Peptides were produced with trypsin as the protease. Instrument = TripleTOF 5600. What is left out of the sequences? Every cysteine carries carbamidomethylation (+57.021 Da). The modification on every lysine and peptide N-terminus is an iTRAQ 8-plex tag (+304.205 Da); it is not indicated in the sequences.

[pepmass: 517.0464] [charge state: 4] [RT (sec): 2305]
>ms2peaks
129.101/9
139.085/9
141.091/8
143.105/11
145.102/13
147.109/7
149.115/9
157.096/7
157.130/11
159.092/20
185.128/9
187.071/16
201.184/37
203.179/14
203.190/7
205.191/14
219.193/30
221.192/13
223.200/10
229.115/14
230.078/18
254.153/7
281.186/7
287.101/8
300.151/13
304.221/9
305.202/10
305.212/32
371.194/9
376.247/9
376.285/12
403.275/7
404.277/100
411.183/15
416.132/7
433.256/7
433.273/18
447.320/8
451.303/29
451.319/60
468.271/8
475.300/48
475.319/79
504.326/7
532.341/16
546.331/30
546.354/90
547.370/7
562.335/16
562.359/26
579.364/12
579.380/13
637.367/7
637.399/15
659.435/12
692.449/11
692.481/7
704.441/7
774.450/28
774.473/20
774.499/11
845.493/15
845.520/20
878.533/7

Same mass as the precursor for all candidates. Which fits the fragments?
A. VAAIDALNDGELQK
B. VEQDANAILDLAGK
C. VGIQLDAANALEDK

VAAIDALNDGELQK, option A. Count of matched b and y ions: 10 for A, 4 for B and 2 for C.

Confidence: 99%
Assignments:
287.101	int NDG
305.212	tag ion
371.194	int ELQ
376.285	a1
404.277	b1
447.320	a2
451.319	y1
475.319	b2
546.354	b3
562.359	y2-NH3
579.380	y2
637.367	y9-H2O^2
659.435	b4
692.449	y3
774.473	b5
845.493	b6
878.533	y5